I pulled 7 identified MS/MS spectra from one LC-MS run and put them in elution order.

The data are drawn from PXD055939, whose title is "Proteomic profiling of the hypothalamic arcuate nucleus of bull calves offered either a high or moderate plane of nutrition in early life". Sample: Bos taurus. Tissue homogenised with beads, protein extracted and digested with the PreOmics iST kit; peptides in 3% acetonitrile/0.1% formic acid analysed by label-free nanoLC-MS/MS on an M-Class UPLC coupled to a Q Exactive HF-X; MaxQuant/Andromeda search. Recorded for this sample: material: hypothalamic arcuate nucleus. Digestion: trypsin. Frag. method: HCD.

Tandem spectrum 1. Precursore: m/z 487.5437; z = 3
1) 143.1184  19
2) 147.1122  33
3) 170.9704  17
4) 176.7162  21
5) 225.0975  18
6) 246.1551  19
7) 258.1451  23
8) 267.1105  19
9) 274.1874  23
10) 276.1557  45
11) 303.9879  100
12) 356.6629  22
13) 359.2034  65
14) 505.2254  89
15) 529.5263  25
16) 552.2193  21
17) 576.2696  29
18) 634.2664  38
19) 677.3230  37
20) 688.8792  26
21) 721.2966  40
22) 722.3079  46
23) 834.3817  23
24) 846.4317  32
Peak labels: 147.1122 -> y1, 225.0975 -> int(SH), 258.1451 -> y2-H2O, 267.1105 -> int(HE), 276.1557 -> y2, 505.2254 -> y5, 634.2664 -> y6, 721.2966 -> y7, 722.3079 -> b7-H2O, 834.3817 -> y8
Candidate: GSESHELSEGGDEK [0.90]
Modifications: none; Precursor mass error: +2.0 ppm; Organism: Bos taurus; Observed mass: 1459.609 Da

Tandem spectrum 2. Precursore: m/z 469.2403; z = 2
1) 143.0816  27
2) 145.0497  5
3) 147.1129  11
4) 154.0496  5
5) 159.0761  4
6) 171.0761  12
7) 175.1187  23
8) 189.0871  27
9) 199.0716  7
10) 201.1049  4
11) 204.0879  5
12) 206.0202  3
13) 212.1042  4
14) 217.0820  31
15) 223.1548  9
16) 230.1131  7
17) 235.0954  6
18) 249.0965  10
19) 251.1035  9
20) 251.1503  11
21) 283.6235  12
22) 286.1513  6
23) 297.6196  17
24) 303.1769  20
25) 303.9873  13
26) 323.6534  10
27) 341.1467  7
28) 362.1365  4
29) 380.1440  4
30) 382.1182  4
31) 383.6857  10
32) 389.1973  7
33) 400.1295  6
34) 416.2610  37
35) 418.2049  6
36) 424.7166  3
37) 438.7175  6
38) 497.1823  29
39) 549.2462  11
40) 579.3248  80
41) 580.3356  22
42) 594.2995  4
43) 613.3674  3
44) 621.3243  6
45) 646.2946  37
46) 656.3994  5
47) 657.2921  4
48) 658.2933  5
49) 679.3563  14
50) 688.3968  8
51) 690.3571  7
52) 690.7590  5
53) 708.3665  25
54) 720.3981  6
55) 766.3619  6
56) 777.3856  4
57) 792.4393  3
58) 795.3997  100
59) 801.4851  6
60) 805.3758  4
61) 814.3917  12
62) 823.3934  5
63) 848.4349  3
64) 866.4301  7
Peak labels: 143.0816 -> b2, 159.0761 -> int(AS), 175.1187 -> y1, 189.0871 -> int(SE-CO), 199.0716 -> int(SE-H2O), 212.1042 -> b3-H2O, 217.0820 -> int(SE), 230.1131 -> b3, 286.1513 -> y2-NH3, 303.1769 -> y2, 341.1467 -> b4-H2O, 362.1365 -> int(SEY-H2O), 380.1440 -> int(SEY), 389.1973 -> y6-H2O++, 416.2610 -> y3, 424.7166 -> y7-H2O++, 579.3248 -> y4, 690.3571 -> y5-H2O, 708.3665 -> y5, 777.3856 -> y6-H2O, 795.3997 -> y6, 866.4301 -> y7
Candidate: AASEYIQR [0.99]
Modifications: none; Precursor mass error: -0.5 ppm; Organism: Bos taurus; Observed mass: 936.466 Da
Further peaks fit a co-eluting peptide: HM(ox)DPPPAPMQDR (3+, m/z 469.88): 400.1295 -> b3, 418.2049 -> y3, 497.1823 -> b4, 549.2462 -> y4, 646.2946 -> y5, 814.3917 -> y7

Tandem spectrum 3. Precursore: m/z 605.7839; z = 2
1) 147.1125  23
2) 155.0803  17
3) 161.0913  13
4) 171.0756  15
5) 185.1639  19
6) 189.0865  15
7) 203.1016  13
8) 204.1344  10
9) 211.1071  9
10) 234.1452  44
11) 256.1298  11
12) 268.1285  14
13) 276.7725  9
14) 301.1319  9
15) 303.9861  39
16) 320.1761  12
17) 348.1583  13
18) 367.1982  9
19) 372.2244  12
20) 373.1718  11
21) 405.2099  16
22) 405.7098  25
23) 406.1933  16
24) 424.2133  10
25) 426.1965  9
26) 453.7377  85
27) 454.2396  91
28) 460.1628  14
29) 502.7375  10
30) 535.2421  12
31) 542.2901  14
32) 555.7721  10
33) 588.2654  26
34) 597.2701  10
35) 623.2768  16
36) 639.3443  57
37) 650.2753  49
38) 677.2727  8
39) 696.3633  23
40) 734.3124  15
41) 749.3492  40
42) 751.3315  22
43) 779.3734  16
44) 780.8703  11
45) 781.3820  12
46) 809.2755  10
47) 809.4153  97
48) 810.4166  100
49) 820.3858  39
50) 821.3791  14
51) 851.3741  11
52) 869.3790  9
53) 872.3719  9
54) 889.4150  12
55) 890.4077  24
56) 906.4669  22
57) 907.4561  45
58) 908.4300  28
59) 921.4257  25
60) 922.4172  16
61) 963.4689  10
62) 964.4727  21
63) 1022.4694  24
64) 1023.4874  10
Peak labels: 147.1125 -> y1, 161.0913 -> a2, 171.0756 -> b2-H2O, 189.0865 -> b2, 373.1718 -> b4-H2O, 502.7375 -> y10-H2O++, 597.2701 -> p-NH3++, 650.2753 -> y6, 749.3492 -> y7, 820.3858 -> b9, 921.4257 -> y9, 1022.4694 -> y10
Candidate: STTTAVGAMEDK [0.99]
Modifications: none; Precursor mass error: -1.2 ppm; Organism: Bos taurus; Observed mass: 1209.553 Da

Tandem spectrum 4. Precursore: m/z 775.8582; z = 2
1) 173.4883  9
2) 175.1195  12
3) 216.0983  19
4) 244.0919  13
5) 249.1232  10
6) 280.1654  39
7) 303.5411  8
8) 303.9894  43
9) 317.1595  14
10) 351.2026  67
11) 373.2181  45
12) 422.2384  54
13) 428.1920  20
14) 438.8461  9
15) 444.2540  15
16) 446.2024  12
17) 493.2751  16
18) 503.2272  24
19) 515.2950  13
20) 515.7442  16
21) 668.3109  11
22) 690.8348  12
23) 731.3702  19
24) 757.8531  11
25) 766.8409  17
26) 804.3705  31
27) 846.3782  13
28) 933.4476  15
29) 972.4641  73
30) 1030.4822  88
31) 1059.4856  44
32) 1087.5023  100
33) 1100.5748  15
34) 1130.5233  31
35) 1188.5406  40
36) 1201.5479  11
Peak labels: 175.1195 -> y1, 216.0983 -> b3, 249.1232 -> int(FT), 373.2181 -> y3, 444.2540 -> y4, 446.2024 -> b5-H2O, 503.2272 -> b6-H2O, 515.2950 -> y5, 515.7442 -> y10++, 668.3109 -> y13++, 731.3702 -> y7, 1030.4822 -> y10, 1087.5023 -> y11, 1188.5406 -> y12
Candidate: AGSFTGPSDSEAAPTR [0.99]
Modifications: none; Precursor mass error: +0.6 ppm; Organism: Bos taurus; Observed mass: 1549.702 Da

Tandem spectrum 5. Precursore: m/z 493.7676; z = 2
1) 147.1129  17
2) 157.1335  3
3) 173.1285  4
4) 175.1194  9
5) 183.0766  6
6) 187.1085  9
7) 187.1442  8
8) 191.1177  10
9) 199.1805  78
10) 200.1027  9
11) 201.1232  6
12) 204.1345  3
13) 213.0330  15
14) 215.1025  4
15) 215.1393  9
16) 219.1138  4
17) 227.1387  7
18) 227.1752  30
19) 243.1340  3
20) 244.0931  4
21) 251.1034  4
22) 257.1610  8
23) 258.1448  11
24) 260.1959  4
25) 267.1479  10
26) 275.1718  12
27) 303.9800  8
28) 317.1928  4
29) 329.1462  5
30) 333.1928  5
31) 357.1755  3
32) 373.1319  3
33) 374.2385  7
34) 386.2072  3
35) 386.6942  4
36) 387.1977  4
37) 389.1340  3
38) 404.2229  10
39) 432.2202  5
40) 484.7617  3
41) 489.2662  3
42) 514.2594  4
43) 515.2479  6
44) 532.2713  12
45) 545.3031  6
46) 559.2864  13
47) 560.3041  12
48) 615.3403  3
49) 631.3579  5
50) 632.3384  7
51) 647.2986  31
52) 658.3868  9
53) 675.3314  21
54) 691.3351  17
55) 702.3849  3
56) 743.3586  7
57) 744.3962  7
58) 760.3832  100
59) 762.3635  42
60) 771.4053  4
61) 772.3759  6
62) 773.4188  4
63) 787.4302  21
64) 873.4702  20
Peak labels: 175.1194 -> y1, 183.0766 -> b2-NH3, 200.1027 -> b2, 317.1928 -> y3, 329.1462 -> b3, 432.2202 -> y4, 484.7617 -> p-H2O++, 545.3031 -> y5, 658.3868 -> y6, 787.4302 -> y7
Candidate: AQELLDAAR [0.90]
Modifications: none; Precursor mass error: +1.4 ppm; Organism: Bos taurus; Observed mass: 985.521 Da

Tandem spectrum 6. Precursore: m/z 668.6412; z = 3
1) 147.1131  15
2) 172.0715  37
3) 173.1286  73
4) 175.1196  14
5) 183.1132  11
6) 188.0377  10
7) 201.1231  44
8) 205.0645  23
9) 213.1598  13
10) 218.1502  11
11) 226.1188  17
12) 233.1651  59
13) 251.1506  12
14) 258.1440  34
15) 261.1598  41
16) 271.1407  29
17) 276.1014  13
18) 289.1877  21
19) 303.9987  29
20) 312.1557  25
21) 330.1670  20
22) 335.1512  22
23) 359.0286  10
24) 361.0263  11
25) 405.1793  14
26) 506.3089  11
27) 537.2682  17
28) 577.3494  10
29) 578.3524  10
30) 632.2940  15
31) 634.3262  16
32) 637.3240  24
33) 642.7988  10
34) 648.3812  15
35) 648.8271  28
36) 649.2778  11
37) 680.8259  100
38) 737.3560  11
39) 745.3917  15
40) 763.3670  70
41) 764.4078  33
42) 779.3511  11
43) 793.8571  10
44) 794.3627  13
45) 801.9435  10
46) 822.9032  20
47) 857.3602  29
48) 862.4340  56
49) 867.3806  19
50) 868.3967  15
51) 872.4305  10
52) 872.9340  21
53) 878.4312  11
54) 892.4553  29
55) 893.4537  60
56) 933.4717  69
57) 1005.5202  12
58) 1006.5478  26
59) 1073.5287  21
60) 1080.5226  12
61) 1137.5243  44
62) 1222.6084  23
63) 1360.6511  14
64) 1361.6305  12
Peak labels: 172.0715 -> b2, 175.1196 -> y1, 271.1407 -> b3, 335.1512 -> y2, 793.8571 -> y12++, 794.3627 -> y12++ iso1, 857.3602 -> y6
Candidate: GNVFLTSHQYPFYDC(cam)R [0.90]
Modifications: carbamidomethylation on C15; Precursor mass error: +1.1 ppm; Organism: Bos taurus; Observed mass: 2002.902 Da
Further peaks fit a co-eluting peptide: SLGM(ox)AVEDMVAAK (2+, m/z 669.33): 147.1131 -> y1, 201.1231 -> b2, 218.1502 -> y2, 258.1440 -> b3, 289.1877 -> y3, 405.1793 -> b4, 634.3262 -> y6, 763.3670 -> y7, 862.4340 -> y8, 933.4717 -> y9, 1137.5243 -> y11

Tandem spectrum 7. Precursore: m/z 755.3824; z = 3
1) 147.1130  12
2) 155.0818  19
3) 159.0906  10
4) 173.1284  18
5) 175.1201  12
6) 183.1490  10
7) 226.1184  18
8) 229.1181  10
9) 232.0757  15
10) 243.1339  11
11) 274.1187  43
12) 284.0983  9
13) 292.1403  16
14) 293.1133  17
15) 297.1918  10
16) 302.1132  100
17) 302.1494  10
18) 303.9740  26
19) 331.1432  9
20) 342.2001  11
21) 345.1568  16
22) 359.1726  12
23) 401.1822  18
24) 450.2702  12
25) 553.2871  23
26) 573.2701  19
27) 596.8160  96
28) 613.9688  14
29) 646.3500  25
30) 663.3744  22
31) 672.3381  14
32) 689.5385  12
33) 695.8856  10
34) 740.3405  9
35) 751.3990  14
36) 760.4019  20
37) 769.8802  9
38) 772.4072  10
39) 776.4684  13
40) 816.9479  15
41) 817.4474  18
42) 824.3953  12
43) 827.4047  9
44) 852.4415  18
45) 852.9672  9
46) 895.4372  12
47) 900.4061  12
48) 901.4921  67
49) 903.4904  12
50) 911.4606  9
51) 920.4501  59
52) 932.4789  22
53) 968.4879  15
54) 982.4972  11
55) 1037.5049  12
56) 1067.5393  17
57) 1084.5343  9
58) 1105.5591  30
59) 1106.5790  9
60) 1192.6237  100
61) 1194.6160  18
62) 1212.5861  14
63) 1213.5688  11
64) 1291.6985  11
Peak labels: 155.0818 -> int(PG), 159.0906 -> Imm-W, 175.1201 -> y1, 229.1181 -> int(EV), 232.0757 -> int(C(cam)A), 243.1339 -> int(LE), 274.1187 -> a2, 292.1403 -> int(PGH), 302.1132 -> b2, 331.1432 -> int(VC(cam)A), 342.2001 -> int(LEV), 345.1568 -> int(C(cam)AL), 401.1822 -> b3, 596.8160 -> y11++, 646.3500 -> y12++, 695.8856 -> y13++, 751.3990 -> y14-H2O++, 760.4019 -> y14++, 816.9479 -> y15++, 817.4474 -> y15++ iso1, 901.4921 -> y8, 932.4789 -> y17++, 1192.6237 -> y11, 1291.6985 -> y12
Candidate: DWVC(cam)ALEVVPGHPVLLSGC(cam)R [0.90]
Modifications: carbamidomethylation on C4 and carbamidomethylation on C19; Precursor mass error: +0.5 ppm; Organism: Bos taurus; Observed mass: 2263.125 Da